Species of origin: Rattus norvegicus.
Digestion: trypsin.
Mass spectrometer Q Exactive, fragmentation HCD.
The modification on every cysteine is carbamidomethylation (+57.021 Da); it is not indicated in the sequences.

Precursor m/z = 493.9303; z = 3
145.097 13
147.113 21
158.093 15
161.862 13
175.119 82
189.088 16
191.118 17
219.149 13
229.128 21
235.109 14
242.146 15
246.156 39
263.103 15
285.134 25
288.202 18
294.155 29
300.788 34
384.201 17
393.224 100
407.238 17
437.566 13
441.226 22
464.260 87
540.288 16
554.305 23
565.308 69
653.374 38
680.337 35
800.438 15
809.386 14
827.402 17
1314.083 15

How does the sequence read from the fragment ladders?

Precursor m/z 493.9303 at 3+ works out to 1478.769 Da neutral mass.

The y ions, taken from the C-terminus, build up from water plus a proton (19.018):
y1 175.119: +156.101 = R
y2 246.156: +71.037 = A
y3 393.224: +147.068 = F
y4 464.260: +71.036 = A
y5 565.308: +101.048 = T
y6 680.337: +115.029 = D
y7 827.402: +147.065 = F
Between the last y ion and the whole peptide (MH+): 652.37 = an open gap

b ions in order from the N-terminus, measured from a proton (1.007):
b 407.238: +406.231 = an open gap
b 554.305: +147.067 = F
b 653.374: +99.069 = V
b 800.438: +147.064 = F

Putting the steps together: <406.231>FVFDTAFAR. This is not a full sequence.

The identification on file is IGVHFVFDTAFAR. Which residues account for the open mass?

406.231: IGVH, 406.233 by calculation
Peptide mass: 1478.767 Da (calculated).

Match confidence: secure
Peaks accounted for: 175.12 [y1], 246.16 [y2], 393.22 [y3], 464.26 [y4], 565.31 [y5], 680.34 [y6], 827.40 [y7], 407.24 [b4], 554.31 [b5], 653.37 [b6], 800.44 [b7], 158.09 [y1-NH3], 229.13 [y2-NH3], 809.39 [y7-H2O], 235.11 [internal FD-CO], 263.10 [internal FD], 285.13 [internal HF], 294.16 [internal GVH], 384.20 [internal VHF], 441.23 [internal GVHF]